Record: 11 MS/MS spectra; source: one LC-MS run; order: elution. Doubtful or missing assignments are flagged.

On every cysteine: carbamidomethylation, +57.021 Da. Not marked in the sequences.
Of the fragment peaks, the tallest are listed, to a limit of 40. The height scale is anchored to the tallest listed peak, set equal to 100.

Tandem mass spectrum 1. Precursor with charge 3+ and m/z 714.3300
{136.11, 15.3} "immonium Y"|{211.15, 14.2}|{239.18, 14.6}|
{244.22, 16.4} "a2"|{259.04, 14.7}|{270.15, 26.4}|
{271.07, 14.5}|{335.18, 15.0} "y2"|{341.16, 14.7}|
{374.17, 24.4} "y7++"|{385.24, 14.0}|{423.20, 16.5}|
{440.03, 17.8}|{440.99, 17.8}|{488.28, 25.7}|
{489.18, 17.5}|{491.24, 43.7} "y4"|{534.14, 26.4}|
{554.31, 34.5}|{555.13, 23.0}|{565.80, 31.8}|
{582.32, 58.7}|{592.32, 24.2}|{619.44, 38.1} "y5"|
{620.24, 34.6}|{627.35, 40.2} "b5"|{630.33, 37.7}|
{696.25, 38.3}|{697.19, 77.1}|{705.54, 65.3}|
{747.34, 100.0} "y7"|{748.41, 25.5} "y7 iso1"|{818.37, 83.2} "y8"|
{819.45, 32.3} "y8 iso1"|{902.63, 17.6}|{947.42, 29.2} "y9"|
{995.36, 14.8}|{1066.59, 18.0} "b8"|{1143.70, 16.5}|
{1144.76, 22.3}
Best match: [Acetyl]-KTQNIYEM[Oxidation]QEAGAQGVCR
Probability: 0.50
Not ruled out: n/a
Observed mass: 2139.968 Da

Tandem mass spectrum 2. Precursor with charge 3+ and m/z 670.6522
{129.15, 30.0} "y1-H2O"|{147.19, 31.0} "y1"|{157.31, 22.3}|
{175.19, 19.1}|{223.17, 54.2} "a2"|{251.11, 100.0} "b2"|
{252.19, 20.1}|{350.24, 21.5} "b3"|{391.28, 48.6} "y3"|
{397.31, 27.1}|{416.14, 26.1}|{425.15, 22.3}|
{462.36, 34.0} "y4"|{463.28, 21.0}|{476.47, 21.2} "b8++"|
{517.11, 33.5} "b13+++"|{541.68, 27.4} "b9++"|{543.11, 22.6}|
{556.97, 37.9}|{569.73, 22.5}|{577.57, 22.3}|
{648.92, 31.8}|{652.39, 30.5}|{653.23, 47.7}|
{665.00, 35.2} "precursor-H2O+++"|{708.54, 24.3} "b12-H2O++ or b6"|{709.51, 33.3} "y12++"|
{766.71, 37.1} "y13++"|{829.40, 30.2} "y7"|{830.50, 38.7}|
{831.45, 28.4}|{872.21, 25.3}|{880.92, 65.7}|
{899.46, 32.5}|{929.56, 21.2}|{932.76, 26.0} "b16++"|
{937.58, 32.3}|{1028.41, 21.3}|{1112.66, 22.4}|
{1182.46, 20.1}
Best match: HLVENN[Deamidated]KDMVHDDAPFK
Probability: 0.70
Not ruled out: HLVEN[Deamidated]NKDMVHDDAPFK, probability 0.25
The fragments leave the site open.
Taxon: Danio rerio
Observed mass: 2008.935 Da

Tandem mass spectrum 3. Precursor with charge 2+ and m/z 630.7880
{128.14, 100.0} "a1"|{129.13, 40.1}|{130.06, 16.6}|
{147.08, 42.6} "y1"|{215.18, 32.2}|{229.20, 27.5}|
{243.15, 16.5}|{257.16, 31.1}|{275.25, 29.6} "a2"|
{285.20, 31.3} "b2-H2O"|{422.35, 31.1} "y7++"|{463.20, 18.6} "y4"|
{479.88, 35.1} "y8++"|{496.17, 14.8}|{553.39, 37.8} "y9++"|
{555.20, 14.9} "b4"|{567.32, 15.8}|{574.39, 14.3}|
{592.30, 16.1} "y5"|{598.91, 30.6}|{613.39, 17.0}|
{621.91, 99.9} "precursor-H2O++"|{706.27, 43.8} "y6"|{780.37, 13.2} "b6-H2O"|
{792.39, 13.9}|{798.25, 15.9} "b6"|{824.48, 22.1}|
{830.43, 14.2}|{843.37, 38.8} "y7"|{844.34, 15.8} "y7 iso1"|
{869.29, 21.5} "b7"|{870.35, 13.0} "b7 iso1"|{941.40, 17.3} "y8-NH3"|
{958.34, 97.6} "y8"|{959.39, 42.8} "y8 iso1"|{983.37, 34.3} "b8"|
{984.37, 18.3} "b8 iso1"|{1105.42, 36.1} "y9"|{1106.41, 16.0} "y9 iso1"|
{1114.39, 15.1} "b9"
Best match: [Acetyl]-IFDHNEANMK
Probability: 0.75
Not ruled out: n/a
Observed mass: 1259.561 Da

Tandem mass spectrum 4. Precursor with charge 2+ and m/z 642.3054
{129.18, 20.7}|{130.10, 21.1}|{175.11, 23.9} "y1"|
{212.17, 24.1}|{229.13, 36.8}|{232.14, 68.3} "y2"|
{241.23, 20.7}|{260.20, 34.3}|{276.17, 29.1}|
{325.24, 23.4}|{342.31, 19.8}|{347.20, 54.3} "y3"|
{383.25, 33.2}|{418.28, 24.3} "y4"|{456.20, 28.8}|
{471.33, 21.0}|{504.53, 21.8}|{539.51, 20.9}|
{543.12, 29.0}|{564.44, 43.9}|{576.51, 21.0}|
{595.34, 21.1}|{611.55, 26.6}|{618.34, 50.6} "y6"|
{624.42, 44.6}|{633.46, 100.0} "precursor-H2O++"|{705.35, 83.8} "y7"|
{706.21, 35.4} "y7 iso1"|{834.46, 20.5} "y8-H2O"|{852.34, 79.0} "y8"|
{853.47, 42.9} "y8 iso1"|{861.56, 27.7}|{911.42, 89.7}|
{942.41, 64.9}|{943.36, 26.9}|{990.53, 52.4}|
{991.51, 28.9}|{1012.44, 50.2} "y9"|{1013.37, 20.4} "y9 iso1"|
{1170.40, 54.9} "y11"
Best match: IGTCFSSLAN[Deamidated]GR
Probability: 0.99
Not ruled out: n/a
Modified residues: deamidation on N10
Elemental formula: C53H86N16O19S
Matched intensity: 46%
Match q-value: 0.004
Observed mass: 1282.596 Da

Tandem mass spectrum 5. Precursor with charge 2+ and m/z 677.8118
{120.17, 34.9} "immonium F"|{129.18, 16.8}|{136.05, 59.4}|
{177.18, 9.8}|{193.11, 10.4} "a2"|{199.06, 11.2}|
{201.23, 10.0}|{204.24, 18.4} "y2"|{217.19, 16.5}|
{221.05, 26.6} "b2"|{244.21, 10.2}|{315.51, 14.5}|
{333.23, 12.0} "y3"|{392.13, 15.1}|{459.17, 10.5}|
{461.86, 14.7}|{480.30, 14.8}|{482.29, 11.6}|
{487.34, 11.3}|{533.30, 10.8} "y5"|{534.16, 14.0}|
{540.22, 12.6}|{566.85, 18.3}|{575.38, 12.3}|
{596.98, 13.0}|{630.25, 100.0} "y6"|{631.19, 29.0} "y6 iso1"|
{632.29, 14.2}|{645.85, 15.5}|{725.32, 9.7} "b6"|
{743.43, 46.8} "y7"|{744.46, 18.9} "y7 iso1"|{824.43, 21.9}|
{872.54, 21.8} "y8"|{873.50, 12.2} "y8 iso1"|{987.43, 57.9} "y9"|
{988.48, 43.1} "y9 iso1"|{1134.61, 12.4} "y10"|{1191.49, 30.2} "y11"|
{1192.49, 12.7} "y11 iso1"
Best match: YGFN[Deamidated]ELPAEEGK
Probability: 0.85
Not ruled out: n/a
Modified residues: deamidation on N4
Elemental formula: C61H87N13O22
Matched intensity: 59%
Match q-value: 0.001
Taxon: Danio rerio
Observed mass: 1353.609 Da

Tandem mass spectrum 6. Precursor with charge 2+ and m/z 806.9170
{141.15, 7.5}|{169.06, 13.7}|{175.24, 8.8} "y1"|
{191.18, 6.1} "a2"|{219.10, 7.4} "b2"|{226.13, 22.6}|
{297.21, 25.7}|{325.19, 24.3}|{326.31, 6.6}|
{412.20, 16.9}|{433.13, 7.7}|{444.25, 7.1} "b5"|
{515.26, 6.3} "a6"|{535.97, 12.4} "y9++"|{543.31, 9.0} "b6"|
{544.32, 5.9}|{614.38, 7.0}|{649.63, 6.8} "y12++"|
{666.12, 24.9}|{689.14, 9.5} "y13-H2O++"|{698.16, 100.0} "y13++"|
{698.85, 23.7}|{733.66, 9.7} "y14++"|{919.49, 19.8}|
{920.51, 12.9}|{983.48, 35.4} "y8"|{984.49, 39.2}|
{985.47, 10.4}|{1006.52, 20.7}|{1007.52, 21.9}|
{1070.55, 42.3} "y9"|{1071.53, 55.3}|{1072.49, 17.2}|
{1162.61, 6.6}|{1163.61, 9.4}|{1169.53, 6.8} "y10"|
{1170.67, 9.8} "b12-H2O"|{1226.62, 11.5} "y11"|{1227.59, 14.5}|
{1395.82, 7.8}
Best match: FAPAGVSPTVM[Oxidation]NLHR
Probability: 0.98
Not ruled out: n/a
Modified residues: oxidation on M11
Elemental formula: C71H113N21O20S
Matched intensity: 41%
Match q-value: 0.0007
Observed mass: 1611.819 Da

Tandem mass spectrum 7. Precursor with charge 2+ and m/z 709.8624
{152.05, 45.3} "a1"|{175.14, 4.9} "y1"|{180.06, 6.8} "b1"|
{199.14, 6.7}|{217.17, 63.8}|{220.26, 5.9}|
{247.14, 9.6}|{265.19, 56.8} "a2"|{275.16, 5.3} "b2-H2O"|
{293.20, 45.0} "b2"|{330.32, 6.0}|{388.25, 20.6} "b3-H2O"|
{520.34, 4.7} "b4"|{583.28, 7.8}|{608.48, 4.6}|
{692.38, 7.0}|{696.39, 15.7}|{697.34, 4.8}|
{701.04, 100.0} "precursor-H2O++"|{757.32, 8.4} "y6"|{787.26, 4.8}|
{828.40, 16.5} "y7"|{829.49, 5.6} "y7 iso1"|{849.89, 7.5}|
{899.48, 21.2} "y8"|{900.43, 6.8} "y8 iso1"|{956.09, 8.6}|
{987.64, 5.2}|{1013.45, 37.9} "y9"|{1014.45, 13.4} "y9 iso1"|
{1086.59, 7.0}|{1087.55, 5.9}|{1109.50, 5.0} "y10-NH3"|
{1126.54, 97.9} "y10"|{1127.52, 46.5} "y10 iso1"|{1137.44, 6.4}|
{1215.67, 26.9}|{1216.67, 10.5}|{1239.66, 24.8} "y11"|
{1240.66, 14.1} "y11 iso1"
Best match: [Acetyl]-HILNAAYNTGFR
Probability: 0.70
Not ruled out: n/a
Observed mass: 1417.710 Da

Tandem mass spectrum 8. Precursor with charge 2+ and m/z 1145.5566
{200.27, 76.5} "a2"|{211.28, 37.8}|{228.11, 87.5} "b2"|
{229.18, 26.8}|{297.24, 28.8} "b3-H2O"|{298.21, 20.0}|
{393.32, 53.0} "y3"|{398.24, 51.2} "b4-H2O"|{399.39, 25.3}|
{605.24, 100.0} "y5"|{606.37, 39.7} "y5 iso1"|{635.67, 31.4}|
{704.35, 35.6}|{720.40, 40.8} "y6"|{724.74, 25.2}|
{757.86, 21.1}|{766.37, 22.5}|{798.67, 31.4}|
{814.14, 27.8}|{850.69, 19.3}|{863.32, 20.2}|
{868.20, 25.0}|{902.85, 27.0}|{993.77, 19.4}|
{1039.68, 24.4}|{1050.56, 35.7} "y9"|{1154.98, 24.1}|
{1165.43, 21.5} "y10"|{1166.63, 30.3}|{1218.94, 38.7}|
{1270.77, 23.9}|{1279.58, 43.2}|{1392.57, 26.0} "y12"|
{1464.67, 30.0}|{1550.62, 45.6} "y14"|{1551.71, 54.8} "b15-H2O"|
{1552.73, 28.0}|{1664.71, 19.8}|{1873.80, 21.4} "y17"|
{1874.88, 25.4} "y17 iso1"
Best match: NISTPIISANLDTNDDPDFAR isolated at M+1
Probability: 0.90
Not ruled out: n/a
Modified residues: none
Elemental formula: C97H153N27O37
Matched intensity: 51%
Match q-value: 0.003
Taxon: Danio rerio
Observed mass: 2289.099 Da (M+1 peak)

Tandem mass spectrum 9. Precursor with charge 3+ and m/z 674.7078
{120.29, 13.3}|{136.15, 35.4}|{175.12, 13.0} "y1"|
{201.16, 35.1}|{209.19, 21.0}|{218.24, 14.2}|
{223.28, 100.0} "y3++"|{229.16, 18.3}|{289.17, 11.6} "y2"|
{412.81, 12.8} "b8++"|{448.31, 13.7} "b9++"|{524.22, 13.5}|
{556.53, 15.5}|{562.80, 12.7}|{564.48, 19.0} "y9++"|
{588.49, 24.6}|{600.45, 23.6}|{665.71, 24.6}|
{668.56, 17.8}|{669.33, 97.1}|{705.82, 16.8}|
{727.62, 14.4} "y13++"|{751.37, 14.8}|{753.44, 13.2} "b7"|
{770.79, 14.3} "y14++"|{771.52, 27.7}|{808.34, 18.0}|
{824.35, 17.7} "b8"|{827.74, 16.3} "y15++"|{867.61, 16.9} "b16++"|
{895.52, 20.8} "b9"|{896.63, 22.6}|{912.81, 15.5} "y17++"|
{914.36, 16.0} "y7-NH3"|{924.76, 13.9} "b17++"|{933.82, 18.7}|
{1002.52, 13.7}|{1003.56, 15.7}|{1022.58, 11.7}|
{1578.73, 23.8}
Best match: [Acetyl]-RGLISALAAPVLEEDRNR
Probability: 0.65
Not ruled out: n/a
Observed mass: 2021.102 Da

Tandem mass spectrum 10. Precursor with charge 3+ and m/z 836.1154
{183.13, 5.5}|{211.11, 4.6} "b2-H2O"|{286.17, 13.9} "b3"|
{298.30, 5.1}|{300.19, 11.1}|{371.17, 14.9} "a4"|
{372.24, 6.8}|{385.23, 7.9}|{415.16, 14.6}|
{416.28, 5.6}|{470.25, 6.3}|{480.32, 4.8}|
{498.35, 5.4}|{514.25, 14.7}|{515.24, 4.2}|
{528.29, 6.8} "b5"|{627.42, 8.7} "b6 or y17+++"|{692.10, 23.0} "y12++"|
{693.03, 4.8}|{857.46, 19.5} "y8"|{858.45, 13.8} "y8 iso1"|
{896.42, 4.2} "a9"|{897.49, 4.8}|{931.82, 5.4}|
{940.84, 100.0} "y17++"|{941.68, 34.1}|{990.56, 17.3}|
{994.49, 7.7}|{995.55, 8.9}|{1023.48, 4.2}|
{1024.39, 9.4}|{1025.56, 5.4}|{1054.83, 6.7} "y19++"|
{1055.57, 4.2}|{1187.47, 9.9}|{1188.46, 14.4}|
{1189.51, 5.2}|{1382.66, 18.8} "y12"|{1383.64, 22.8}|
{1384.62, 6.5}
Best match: IN[Deamidated]GLEVPISSLPYQHPSGSIQIR
Probability: 0.90
Not ruled out: n/a
Modified residues: deamidation on N2
Elemental formula: C112H180N30O35
Matched intensity: 48%
Taxon: Danio rerio
Observed mass: 2505.324 Da

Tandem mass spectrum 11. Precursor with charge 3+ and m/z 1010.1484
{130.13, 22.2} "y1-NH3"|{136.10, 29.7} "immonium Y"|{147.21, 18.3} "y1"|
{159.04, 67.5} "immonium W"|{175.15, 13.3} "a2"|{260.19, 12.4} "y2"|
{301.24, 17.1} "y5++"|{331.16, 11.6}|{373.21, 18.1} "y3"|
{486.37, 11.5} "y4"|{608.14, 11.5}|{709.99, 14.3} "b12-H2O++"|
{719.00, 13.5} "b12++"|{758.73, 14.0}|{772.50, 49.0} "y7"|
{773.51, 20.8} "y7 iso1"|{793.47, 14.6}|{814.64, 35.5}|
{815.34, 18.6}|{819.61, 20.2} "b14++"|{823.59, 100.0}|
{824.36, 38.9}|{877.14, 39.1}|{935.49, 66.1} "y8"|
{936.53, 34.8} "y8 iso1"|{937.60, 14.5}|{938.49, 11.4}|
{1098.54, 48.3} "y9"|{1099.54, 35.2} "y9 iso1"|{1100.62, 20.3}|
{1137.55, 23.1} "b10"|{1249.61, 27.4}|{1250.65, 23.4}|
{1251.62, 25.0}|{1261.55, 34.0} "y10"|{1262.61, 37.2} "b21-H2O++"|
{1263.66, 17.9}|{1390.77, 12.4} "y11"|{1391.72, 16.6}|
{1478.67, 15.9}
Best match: TTYN[Deamidated]DKLNADLWNSEYYYGNDIILK isolated at M+1
Probability: 0.45
Not ruled out: TTYNDKLN[Deamidated]ADLWNSEYYYGNDIILK isolated at M+1, probability 0.40
Taxon: Danio rerio
Observed mass: 3027.423 Da (M+1 peak)

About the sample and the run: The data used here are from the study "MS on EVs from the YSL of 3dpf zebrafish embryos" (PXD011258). The sample under study is from Danio rerio. The study characterises extracellular vesicles (exosomes) in zebrafish using CD63-pHluorin as a marker. EVs from cultured zebrafish fibroblasts were profiled first. Then EVs from dissociated 3 dpf embryos expressing CD63-pHluorin in the yolk syncytial layer were enriched by GFP-trap and compared with a background pull-down from non-expressing control embryos. Sample details: material: extracellular vesicles. For digestion, trypsin was used. For these measurements the instrument was LTQ Orbitrap and fragmentation was done by HCD. Fragments were measured at unit resolution, so match them within 0.5 m/z.